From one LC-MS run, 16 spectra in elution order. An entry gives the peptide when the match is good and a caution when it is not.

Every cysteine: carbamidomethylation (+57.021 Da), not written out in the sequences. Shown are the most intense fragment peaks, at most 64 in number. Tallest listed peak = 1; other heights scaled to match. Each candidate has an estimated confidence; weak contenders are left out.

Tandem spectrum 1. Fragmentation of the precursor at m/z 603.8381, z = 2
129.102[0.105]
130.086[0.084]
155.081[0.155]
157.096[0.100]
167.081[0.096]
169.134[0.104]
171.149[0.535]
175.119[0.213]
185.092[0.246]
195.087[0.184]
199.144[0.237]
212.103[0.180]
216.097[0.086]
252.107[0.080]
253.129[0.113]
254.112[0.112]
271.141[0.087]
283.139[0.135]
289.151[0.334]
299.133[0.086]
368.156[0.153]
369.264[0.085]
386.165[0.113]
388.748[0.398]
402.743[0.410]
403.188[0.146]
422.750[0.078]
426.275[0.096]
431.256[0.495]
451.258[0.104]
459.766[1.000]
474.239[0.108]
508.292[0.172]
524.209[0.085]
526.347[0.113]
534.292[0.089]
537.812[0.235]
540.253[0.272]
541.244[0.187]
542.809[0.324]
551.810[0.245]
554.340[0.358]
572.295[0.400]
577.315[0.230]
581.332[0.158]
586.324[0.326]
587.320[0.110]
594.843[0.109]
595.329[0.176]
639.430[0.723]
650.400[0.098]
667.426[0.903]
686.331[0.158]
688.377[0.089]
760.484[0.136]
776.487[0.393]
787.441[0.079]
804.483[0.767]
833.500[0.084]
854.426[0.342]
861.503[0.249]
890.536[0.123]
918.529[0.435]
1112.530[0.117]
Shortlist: no peptide assigned
Neutral mass: 1205.662 Da

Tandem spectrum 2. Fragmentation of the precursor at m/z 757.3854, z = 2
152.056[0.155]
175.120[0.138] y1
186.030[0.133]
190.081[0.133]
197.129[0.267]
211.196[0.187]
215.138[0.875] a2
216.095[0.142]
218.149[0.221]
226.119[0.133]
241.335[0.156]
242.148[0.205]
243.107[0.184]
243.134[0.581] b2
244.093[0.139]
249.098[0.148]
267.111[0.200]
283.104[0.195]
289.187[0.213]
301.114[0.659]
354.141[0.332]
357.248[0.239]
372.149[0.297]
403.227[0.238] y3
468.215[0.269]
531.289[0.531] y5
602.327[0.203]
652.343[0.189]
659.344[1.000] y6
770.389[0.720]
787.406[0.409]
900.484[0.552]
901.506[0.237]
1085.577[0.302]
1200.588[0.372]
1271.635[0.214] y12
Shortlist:
1. IEGDLMVPQGAEVR [tentative]
Neutral mass: 1512.756 Da

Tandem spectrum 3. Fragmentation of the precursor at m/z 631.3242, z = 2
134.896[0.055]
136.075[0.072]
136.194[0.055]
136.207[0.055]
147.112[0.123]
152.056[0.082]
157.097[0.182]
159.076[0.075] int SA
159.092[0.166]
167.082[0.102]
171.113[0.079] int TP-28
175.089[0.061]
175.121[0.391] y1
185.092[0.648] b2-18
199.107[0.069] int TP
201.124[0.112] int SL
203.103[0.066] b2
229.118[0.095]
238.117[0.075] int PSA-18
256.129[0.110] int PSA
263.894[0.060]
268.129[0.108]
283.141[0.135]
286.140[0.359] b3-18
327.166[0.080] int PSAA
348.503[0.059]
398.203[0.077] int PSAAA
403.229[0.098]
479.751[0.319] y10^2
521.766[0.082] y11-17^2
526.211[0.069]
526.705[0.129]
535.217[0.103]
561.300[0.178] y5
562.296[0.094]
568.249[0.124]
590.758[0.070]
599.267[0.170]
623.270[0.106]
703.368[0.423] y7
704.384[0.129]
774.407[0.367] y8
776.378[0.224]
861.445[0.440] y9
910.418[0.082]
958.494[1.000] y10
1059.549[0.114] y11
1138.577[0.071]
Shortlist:
1. TTTPSAAASLADR [confident]
Error: +2.3 ppm | Neutral mass: 1260.634 Da

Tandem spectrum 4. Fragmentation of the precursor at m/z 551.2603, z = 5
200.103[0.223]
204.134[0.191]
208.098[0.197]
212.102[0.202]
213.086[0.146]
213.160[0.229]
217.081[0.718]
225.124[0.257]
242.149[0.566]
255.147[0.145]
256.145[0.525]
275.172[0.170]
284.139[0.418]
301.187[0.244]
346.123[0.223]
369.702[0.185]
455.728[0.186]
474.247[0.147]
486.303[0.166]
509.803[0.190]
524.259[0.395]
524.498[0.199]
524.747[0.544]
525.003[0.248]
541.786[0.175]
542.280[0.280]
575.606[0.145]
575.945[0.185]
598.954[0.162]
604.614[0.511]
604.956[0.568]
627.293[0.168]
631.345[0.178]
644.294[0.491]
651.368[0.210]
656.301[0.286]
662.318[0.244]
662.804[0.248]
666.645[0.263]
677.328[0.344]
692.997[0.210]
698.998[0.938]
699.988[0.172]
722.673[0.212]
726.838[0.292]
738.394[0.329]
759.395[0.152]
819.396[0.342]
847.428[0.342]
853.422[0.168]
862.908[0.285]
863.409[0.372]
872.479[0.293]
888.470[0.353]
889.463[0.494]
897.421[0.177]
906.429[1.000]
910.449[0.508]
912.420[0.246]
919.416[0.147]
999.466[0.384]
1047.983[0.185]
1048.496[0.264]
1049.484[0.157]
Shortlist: unknown
Neutral mass: 2751.265 Da

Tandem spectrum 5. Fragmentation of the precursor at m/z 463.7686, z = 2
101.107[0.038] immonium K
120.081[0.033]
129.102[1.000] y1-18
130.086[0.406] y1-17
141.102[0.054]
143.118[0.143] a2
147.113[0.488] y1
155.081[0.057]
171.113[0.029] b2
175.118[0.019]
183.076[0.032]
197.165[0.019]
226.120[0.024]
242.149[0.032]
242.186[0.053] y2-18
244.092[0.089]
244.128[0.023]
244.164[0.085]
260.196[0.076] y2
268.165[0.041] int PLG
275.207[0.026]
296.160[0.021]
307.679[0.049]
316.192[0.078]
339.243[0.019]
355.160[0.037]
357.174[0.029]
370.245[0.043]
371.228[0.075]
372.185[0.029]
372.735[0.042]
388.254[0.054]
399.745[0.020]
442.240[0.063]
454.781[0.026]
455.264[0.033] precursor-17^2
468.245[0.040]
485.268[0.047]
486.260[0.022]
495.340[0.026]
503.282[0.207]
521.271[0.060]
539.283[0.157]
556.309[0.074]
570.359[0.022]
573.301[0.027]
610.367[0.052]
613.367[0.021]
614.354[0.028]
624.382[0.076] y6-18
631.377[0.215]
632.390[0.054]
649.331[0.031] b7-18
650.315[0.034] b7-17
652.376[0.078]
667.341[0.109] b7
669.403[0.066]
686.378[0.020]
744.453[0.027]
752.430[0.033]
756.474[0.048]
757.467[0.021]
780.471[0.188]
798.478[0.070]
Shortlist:
1. GINPLGDIK [doubtful]
Neutral mass: 925.523 Da

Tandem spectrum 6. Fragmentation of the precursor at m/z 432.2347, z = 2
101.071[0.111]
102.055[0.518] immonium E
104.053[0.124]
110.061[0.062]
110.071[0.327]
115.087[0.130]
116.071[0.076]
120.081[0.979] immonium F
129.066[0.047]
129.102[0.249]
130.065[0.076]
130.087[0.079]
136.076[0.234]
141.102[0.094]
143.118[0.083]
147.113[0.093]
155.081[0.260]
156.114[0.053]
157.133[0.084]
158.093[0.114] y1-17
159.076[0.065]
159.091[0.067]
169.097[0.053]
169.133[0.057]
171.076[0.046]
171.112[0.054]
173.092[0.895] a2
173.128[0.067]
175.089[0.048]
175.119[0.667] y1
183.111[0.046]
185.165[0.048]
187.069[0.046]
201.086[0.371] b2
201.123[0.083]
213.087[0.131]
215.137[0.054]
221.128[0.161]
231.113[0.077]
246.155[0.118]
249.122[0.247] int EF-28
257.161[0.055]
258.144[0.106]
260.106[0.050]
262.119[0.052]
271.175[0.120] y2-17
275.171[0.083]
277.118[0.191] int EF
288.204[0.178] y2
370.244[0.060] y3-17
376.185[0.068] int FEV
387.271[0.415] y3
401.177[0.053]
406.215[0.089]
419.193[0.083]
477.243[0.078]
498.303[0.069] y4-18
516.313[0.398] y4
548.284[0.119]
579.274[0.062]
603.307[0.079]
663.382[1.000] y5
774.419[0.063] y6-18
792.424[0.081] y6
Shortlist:
1. AEFEVLR [confident]
Error: -0.0 ppm | Neutral mass: 862.455 Da

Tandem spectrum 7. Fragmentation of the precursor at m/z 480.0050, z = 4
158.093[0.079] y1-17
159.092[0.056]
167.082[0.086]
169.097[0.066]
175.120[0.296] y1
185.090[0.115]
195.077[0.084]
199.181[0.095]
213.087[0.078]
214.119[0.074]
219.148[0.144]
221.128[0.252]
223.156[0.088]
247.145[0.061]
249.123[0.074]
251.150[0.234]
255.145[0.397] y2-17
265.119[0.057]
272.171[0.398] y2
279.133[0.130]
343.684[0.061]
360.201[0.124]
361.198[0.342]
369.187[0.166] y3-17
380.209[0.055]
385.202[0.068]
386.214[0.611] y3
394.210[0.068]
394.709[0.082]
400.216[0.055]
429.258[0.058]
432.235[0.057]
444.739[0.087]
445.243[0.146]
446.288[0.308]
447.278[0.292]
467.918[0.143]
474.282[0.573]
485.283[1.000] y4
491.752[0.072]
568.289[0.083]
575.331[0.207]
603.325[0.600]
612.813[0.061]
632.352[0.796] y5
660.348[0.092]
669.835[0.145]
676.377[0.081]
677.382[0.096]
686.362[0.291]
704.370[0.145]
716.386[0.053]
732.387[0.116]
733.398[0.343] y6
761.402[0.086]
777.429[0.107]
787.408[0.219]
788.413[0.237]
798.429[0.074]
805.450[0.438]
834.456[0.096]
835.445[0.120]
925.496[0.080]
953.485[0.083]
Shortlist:
1. LNARQAESGEKTFVNPR [fairly confident]
Error: +2.3 ppm | Neutral mass: 1915.991 Da

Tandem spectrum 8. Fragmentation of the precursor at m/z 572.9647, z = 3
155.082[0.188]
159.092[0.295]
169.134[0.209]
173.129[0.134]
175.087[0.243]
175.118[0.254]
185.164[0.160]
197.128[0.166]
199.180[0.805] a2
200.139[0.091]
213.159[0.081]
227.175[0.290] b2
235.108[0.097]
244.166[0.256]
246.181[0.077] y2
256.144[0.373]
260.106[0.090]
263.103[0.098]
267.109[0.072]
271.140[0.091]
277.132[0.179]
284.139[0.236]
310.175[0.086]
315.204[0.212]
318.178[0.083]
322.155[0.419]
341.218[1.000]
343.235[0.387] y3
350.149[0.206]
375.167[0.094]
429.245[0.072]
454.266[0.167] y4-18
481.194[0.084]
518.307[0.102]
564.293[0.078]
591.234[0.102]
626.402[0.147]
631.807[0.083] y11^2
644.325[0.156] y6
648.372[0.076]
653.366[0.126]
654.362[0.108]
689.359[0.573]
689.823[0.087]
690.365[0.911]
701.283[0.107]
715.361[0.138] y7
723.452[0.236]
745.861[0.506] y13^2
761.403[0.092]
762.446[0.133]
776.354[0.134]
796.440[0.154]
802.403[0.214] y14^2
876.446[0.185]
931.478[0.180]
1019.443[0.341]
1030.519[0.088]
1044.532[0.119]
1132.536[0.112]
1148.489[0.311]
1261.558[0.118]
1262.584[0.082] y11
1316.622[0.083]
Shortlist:
1. LLIDRDFEAGDEPVK [fairly confident]
Error: -0.4 ppm | Neutral mass: 1715.872 Da

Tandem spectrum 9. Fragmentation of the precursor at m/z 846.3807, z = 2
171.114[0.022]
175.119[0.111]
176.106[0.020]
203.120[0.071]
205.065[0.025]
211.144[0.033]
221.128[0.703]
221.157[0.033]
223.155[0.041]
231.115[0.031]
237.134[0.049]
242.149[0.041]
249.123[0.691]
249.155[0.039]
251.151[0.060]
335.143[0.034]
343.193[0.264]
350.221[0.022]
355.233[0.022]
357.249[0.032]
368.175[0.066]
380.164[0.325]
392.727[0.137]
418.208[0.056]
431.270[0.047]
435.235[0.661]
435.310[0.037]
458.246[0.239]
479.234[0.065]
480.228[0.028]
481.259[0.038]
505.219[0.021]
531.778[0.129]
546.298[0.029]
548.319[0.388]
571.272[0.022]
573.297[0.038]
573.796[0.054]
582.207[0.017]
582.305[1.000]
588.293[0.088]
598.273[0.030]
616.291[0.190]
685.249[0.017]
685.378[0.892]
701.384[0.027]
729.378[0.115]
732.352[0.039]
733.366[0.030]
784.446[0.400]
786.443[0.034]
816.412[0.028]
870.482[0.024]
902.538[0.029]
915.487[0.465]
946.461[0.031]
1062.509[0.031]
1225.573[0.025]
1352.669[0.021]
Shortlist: unknown
Neutral mass: 1690.747 Da

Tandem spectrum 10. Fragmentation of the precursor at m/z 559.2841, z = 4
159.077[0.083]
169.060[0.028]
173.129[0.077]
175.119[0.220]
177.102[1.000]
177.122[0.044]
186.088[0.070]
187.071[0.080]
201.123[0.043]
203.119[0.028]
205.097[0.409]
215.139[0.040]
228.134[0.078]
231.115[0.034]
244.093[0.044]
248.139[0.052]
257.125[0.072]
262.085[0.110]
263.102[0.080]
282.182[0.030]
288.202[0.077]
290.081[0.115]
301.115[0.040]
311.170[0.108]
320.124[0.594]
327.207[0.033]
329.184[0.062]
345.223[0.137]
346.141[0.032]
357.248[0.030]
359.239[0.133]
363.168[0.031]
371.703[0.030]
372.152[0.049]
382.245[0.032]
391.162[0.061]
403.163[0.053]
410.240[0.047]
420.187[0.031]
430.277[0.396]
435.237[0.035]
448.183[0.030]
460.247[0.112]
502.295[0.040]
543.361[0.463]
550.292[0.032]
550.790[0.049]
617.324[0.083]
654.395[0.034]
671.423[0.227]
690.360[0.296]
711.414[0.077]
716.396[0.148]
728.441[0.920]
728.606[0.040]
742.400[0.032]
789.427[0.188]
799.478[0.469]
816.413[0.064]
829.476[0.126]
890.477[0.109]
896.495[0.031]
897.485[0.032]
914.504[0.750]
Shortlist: no confident match
Neutral mass: 2233.107 Da
Part of the spectrum fits: CEIVDVLDR, 2+, precursor 559.78. Ions: y1 175.119, b2 290.081, b3 403.163, y4 502.295, y5 617.324, y6 716.396, y7 829.476

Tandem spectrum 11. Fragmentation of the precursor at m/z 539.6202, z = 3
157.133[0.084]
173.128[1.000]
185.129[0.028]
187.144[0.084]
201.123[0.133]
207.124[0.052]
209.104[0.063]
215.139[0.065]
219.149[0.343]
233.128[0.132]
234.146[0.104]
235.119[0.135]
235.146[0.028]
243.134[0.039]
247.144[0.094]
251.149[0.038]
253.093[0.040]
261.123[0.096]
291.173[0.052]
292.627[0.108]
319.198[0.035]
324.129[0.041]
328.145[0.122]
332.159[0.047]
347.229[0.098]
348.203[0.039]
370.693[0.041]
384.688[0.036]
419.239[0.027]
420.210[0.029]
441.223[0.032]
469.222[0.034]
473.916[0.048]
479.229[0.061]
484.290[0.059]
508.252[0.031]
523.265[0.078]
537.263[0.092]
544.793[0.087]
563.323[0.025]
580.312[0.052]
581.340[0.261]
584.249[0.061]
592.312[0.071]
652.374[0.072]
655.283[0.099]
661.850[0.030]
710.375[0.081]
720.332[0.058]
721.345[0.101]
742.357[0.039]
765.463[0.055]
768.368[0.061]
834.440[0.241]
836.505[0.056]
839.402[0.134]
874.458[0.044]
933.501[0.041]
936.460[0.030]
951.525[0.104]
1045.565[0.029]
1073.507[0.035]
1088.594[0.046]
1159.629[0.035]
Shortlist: no peptide assigned
Neutral mass: 1615.839 Da

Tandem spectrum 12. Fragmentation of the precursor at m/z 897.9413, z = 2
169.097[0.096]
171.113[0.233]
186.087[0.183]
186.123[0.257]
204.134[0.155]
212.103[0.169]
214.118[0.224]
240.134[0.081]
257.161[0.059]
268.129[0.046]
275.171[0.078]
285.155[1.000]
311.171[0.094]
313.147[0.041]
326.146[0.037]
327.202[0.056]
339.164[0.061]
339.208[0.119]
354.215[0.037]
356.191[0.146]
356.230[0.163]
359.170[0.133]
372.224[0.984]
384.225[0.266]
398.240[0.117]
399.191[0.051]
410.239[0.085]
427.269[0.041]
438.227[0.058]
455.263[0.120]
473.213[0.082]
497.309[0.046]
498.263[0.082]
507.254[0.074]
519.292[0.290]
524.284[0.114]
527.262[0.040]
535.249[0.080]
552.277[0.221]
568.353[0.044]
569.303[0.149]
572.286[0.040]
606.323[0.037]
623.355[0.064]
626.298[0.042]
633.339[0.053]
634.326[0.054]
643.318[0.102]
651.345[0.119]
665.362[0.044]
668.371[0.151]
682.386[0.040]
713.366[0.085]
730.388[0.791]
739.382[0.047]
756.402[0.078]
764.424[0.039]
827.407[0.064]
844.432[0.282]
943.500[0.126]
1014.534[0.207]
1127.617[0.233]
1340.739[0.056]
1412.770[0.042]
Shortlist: unassigned
Neutral mass: 1793.868 Da

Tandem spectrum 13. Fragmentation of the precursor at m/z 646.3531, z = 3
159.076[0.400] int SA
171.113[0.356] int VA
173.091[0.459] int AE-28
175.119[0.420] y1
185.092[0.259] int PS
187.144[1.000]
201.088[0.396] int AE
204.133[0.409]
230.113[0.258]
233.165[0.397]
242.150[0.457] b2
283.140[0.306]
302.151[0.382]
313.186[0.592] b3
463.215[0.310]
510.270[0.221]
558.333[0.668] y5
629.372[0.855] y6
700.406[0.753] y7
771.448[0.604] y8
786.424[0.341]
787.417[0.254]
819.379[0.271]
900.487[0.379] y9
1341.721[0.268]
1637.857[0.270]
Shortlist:
1. LQALVAPSADAEAAAAQALR [fairly confident]
Error: -0.2 ppm | Neutral mass: 1936.037 Da

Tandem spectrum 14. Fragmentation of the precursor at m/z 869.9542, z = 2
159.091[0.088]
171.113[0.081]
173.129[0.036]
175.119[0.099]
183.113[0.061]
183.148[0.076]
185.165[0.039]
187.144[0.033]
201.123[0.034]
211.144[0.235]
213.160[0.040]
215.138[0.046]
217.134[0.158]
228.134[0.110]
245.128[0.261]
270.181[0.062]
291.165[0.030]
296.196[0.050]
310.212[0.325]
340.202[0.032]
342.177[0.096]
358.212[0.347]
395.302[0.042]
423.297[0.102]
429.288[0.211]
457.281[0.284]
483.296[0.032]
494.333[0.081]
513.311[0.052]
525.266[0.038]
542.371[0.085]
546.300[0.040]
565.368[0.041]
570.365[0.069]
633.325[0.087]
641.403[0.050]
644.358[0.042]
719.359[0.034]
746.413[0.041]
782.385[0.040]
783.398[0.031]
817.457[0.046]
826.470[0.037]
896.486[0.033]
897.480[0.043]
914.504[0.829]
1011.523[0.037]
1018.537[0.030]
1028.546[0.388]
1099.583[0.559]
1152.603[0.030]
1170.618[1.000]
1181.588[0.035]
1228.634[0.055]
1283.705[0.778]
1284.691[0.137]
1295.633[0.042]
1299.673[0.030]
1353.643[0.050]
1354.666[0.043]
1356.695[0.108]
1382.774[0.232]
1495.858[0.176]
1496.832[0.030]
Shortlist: not identified
Neutral mass: 1737.894 Da
Part of the spectrum fits: VAVIGAGGEDLLMPVAAR, 2+, precursor 869.98. Ions: b2 171.113, y1 175.119, b3 270.181, y5 513.311, y6 644.358, y12 1228.634, y13 1299.673, y14 1356.695

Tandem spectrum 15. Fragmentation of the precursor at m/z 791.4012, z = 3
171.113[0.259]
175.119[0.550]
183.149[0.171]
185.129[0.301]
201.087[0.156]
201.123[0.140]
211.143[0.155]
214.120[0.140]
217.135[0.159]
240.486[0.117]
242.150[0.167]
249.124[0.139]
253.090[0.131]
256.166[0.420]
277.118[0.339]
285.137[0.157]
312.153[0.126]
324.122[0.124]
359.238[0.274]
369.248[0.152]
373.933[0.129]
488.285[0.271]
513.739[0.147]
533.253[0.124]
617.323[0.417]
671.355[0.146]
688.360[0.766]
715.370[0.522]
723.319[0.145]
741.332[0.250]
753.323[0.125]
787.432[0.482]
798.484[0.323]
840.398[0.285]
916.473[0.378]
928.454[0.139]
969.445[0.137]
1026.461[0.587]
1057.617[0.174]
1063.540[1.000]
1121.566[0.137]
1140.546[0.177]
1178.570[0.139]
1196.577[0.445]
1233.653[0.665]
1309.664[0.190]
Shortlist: unassigned
Neutral mass: 2371.182 Da

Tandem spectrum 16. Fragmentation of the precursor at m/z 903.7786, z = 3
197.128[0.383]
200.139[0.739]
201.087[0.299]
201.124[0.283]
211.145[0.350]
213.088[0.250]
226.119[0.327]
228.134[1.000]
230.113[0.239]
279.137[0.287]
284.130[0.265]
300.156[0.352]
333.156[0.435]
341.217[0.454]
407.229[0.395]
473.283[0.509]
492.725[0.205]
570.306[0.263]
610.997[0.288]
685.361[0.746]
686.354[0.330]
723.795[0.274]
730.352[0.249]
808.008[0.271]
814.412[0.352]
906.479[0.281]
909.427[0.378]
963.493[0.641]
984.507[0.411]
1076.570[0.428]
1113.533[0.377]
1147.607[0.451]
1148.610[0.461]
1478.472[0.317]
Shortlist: not identified
Neutral mass: 2708.314 Da

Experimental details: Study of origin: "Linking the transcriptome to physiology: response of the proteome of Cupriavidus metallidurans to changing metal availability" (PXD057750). The sample comes from Cupriavidus metallidurans CH34. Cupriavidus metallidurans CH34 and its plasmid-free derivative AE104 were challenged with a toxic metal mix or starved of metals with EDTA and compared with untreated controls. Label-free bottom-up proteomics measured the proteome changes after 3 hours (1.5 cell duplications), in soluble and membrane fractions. Conditions of this sample: medium: Tris-buffered mineral salt medium with sodium gluconate. The enzyme used for digestion was trypsin. The instrument was Orbitrap Exploris 480, and the fragmentation method was HCD.